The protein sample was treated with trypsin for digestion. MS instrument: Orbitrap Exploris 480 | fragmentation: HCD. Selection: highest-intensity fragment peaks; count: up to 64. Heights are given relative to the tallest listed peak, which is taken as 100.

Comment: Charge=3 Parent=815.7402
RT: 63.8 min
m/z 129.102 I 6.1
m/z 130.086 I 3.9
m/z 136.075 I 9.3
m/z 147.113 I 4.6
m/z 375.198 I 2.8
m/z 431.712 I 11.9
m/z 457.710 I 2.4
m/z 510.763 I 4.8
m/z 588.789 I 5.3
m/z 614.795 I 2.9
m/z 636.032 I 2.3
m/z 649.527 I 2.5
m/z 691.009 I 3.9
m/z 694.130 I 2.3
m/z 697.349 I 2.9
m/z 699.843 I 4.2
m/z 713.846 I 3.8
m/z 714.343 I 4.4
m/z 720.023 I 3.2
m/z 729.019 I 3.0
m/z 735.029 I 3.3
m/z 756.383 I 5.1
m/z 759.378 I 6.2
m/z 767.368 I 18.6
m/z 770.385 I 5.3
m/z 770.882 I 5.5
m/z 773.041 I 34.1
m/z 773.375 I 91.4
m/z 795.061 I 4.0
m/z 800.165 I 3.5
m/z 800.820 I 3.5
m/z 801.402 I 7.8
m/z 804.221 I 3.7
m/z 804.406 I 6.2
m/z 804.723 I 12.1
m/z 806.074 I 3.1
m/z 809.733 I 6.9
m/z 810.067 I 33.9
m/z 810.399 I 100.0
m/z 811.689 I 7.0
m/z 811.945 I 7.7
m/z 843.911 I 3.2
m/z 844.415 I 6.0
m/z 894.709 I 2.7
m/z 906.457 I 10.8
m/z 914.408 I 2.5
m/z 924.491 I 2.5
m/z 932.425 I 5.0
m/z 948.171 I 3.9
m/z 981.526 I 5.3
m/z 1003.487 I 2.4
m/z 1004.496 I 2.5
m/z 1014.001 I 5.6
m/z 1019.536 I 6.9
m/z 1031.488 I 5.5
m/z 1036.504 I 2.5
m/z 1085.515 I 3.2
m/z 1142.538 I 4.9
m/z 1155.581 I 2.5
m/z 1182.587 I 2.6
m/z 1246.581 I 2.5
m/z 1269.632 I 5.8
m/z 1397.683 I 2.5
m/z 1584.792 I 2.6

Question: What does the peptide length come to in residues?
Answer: Peptide length = 19 residues.

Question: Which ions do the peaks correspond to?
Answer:
- y1, 147.11
- y3, 375.20
- y6, 759.38
- y7, 906.46
- y8, 1019.54
- y9, 1182.59
- y10, 1269.63
- y11, 1397.68
- b6^2, 431.71
- b9^2, 588.79
- b11^2, 713.85
- b12^2, 770.39
- b13^2, 843.91
- y1-H2O, 129.10
- y1-NH3, 130.09
- b6-H2O, 844.42
- b7-NH3, 932.43
- b8-NH3, 1031.49
- b10-NH3, 1246.58
- prec-H2O^3, 809.73
- prec-NH3^3, 810.07
- imm(Y), 136.08
- b11^2 iso1, 714.34
- b12^2 iso1, 770.88

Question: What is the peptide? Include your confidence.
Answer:
  (+42.01)-TNRRYESVQSYLFNNRNNK (near certain)

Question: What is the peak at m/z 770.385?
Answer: The peak at m/z 770.385 is assigned to b12^2, which represents the first 12 residues (TNRRYESVQSYL), charge 2+.

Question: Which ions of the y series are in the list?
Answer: y1, y3, y6, y7, y8, y9, y10 and y11.

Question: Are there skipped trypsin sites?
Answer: It contains 3, located after R3, R4 and R16.

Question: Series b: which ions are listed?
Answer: b6, b9, b11, b12 and b13.